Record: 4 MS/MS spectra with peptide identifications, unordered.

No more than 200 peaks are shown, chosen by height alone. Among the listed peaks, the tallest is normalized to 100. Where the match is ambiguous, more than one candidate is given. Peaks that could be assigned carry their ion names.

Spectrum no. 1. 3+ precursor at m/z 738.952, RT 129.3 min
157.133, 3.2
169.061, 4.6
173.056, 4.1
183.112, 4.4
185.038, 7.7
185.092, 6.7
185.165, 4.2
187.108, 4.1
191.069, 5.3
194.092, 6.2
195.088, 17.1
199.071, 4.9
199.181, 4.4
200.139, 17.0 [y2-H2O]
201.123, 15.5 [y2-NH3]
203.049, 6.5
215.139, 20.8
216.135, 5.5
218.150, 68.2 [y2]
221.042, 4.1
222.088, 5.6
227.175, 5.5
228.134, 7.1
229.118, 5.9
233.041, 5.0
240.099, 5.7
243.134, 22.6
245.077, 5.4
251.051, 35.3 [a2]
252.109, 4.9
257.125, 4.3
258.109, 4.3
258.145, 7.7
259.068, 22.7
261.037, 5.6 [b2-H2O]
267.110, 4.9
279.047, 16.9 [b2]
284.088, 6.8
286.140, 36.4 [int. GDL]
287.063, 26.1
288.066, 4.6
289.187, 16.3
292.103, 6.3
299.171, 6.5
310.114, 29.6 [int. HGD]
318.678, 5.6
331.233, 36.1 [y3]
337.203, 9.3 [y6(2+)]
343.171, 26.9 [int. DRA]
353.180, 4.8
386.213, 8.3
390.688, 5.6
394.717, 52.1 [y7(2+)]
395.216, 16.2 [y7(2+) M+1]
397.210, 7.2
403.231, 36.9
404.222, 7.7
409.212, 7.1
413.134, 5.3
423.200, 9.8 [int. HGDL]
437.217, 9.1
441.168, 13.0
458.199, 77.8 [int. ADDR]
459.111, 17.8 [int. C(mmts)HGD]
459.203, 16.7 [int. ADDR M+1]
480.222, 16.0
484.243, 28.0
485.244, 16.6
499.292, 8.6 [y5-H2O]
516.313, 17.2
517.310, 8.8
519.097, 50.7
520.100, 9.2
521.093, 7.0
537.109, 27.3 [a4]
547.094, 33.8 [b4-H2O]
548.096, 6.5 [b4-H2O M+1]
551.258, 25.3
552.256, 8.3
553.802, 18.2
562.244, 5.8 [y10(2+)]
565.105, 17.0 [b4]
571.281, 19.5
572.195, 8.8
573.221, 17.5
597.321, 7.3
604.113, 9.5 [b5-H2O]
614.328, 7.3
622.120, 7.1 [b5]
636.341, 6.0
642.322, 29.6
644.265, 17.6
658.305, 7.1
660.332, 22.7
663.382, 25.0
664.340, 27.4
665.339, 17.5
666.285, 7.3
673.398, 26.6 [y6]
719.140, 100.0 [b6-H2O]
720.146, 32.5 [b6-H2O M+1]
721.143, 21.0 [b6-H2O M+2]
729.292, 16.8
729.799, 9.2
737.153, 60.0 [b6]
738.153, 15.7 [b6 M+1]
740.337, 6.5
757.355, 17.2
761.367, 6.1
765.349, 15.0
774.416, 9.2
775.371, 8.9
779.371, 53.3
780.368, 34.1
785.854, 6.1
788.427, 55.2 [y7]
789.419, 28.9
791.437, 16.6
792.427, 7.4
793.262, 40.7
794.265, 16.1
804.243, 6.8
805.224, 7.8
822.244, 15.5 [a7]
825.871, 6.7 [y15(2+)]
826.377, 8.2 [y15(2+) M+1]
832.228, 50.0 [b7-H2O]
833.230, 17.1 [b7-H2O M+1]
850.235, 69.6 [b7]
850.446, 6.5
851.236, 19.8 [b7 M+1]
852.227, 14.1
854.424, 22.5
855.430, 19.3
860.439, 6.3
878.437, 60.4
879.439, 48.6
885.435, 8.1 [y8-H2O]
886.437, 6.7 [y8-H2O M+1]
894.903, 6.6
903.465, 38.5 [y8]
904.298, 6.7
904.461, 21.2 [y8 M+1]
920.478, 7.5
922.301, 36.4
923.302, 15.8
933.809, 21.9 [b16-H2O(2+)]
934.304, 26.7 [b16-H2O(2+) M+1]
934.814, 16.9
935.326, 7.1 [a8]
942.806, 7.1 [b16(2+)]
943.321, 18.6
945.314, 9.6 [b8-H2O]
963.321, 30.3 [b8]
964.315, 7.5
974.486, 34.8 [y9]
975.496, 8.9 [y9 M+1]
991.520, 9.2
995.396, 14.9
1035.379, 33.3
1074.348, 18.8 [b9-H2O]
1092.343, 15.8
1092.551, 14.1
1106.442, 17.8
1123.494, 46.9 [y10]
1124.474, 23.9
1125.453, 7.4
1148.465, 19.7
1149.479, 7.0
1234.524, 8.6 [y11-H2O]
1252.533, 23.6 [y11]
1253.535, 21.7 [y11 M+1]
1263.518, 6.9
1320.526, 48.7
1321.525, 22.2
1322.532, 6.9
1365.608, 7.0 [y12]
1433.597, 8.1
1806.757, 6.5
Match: EC(mmts)C(mmts)HGDLLEC(mmts)ADDRADLAK 99%
Modifications: methylthio (MMTS) blocking on C2, methylthio (MMTS) blocking on C3 and methylthio (MMTS) blocking on C10
Molecular formula: C85H139N25O32S6

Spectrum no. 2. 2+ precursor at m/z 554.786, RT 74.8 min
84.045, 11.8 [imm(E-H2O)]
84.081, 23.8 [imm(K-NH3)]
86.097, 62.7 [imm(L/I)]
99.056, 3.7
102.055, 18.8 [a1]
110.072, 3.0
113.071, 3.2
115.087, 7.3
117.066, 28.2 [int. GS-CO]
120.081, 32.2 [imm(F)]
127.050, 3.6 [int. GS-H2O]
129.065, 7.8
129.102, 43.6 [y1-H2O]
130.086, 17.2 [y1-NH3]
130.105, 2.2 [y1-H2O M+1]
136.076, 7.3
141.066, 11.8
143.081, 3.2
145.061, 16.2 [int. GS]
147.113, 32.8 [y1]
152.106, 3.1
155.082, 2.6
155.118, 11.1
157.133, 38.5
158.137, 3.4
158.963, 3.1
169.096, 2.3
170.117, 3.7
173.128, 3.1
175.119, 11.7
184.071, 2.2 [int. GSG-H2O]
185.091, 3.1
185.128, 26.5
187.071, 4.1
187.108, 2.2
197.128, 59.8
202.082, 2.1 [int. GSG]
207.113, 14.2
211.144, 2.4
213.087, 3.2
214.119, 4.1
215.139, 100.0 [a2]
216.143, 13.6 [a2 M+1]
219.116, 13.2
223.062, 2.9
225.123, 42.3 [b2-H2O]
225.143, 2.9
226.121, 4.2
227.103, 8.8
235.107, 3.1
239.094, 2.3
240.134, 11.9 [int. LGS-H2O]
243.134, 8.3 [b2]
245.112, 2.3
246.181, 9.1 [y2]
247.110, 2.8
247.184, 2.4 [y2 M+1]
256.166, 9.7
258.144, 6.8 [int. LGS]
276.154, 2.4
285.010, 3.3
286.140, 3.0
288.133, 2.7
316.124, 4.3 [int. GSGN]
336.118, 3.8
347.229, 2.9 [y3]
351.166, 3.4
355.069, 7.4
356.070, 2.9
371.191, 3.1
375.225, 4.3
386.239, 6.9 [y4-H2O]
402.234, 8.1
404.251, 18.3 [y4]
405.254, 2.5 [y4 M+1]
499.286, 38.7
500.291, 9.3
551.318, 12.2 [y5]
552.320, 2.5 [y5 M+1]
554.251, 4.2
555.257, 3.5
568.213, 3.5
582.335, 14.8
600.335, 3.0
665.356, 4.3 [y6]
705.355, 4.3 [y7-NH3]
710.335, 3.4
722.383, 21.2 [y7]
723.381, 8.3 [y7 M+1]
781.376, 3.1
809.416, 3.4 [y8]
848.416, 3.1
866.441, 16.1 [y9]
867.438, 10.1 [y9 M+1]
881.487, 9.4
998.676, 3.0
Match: ELGSGNFGTVK 99%
Modifications: none
Molecular formula: C48H77N13O17
Organism: Homo sapiens

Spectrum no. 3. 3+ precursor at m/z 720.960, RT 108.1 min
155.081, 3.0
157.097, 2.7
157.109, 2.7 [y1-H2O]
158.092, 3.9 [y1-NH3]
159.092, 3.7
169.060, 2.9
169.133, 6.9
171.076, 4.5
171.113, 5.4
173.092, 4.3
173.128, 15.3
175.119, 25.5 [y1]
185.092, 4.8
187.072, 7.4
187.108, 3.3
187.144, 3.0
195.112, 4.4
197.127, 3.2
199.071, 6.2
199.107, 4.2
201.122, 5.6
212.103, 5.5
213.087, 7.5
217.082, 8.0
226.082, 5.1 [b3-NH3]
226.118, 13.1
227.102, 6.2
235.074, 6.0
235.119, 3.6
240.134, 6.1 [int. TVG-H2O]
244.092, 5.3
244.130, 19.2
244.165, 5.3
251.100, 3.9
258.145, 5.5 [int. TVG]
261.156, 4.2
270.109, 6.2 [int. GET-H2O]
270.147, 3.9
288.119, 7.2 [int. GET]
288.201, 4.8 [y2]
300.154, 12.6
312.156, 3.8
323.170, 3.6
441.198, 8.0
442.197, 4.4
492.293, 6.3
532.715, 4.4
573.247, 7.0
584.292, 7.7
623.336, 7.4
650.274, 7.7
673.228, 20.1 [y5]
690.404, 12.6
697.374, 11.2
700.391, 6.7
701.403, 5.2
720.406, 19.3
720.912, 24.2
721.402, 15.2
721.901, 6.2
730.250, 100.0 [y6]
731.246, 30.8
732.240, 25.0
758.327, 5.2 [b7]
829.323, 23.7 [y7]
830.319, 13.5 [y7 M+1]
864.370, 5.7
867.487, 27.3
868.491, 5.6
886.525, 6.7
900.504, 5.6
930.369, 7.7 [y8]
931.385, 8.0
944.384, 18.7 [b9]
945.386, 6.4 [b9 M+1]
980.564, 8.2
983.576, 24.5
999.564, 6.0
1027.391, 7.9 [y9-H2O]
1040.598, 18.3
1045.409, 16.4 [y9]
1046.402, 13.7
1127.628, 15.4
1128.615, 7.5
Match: AGNEKEEGETADTVGC(mmts)C(mmts)SLR 90%
Modifications: methylthio (MMTS) blocking on C16 and methylthio (MMTS) blocking on C17
Molecular formula: C82H137N25O35S4
Organism: Homo sapiens

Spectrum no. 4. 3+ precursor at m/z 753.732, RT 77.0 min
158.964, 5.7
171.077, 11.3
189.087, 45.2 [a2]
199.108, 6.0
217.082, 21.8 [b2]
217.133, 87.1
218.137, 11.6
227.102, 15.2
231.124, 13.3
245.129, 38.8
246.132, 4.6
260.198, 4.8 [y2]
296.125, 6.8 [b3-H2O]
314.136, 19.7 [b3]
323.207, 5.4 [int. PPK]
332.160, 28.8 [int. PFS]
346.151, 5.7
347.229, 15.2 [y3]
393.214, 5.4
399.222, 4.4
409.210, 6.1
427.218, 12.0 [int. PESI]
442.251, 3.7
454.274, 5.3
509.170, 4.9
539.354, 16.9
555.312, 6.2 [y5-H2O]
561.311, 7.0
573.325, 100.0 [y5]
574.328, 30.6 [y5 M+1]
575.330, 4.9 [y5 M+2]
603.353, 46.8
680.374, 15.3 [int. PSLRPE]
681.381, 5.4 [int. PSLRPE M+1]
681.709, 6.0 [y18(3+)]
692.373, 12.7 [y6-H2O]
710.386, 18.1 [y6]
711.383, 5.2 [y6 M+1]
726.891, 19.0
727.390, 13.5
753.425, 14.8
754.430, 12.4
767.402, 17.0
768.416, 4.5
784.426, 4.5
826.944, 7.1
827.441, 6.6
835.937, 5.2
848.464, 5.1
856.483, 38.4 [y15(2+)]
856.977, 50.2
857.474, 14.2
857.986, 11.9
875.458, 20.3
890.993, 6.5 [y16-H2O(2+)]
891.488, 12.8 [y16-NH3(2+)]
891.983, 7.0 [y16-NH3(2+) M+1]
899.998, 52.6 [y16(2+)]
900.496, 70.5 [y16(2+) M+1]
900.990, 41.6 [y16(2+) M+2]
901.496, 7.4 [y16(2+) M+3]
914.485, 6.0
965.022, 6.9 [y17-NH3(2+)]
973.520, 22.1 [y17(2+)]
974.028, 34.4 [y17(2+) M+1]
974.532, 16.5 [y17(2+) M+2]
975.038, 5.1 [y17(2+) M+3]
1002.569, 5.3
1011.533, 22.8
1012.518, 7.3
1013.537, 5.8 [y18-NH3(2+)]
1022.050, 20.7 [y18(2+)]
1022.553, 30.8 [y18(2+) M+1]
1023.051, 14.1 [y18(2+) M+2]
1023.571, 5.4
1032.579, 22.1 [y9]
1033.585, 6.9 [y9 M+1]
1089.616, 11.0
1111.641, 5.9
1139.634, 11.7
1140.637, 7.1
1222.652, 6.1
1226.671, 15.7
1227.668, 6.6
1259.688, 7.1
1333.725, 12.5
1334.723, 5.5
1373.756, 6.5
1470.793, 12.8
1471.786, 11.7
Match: SEPFSPSLRPEPPKHPESIK 90%
Modifications: none
Molecular formula: C102H159N27O31
Organism: Homo sapiens

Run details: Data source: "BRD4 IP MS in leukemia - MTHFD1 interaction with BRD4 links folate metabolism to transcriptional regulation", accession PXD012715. The sample derives from Homo sapiens. Nuclear extracts immunopurified with anti-BRD4 or IgG resin; on-bead Lys-C/glycine protease digest, reduction, alkylation, trypsin digestion; nanoLC (UltiMate 3000 RSLC) Q Exactive, data-dependent top-12 HCD. The sample: strain: MV4-11; material: nuclear extract of leukemia cells; treatment: anti-BRD4 pull-down; extract: BRD4 immunopurification, on-bead digest. Digestion enzyme: trypsin. Spectra were recorded on Q Exactive using HCD fragmentation.